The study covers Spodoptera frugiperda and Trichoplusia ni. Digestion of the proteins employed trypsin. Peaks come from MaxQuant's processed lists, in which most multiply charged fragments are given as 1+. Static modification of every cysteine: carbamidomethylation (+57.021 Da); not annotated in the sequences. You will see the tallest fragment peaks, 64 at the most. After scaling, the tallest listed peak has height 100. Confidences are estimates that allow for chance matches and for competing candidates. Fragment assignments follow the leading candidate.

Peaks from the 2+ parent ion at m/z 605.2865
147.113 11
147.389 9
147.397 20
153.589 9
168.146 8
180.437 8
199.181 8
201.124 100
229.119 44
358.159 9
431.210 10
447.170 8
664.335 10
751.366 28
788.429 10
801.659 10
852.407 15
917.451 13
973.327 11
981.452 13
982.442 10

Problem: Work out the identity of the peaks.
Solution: 147.113: y1+ +K; 664.335: y5+; 751.366: y6+ +S; 852.407: y7+ +T; 981.452: y8+ +E; 229.119: b2+ +DL; 358.159: b3+ +E; 917.451: y8-CH4SO+; 201.124: a2+; 431.210: internal-LETS

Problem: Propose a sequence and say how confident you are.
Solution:
1) DLETSLEQM(ox)K [99%]

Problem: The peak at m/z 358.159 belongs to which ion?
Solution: At m/z 358.159 the ion is b3+, which denotes the first 3 residues (DLE), charge 1+.

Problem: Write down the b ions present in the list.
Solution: b2 and b3.